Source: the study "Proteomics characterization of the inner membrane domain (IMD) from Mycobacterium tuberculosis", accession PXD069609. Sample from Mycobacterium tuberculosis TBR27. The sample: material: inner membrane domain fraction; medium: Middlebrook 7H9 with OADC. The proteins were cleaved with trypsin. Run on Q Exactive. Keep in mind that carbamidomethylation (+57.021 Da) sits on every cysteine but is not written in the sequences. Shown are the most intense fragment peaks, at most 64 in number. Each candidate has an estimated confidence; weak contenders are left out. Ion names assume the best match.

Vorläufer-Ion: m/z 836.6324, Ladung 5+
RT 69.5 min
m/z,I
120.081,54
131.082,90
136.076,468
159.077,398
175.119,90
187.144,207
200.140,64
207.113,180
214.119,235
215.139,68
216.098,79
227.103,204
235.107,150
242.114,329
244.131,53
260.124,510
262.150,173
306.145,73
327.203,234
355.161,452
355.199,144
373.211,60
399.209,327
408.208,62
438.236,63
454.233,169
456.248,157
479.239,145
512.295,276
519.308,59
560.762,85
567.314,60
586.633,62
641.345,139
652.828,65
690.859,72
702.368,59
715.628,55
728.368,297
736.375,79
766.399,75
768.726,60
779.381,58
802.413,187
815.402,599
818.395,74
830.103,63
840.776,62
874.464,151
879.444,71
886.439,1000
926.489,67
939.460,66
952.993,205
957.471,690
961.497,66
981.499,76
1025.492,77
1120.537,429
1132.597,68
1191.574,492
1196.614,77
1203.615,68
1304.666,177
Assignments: 131.082 a2; 136.076 imm(Y); 159.077 b2; 175.119 y1; 187.144 int. TL-CO; 207.113 int. AY-CO; 215.139 int. TL; 216.098 int. TN; 227.103 int. EP; 235.107 int. AY; 242.114 b3-H2O; 244.131 int. KD; 260.124 b3; 262.150 y2; 306.145 int. AYA; 327.203 int. NIV; 355.161 int. PEQ; 355.199 b4-H2O; 373.211 b4; 399.209 y3; 408.208 y7²⁺; 454.233 int. PEQV; 456.248 b5-H2O; 479.239 y9²⁺; 512.295 y4; 567.314 int. PEQVL; 586.633 y16³⁺; 641.345 y5; 652.828 y12²⁺; 702.368 y13²⁺; 728.368 y6; 766.399 y14²⁺; 815.402 y7; 818.395 y21³⁺; 879.444 y16²⁺; 886.439 y8; 939.460 y9-H2O; 957.471 y9; 1120.537 y10; 1191.574 y11; 1304.666 y12
Candidate: TGTLTVGRPVVTNIVAM[Oxidation]HKDWEPEQVLAYAASSEIHSR (prob. 98%)
Formula: C183H292N52O58S; Precursor error: +0.9 ppm; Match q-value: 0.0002; Protein's organism: Mycobacterium tuberculosis; Precursor neutral mass: 4178.126 Da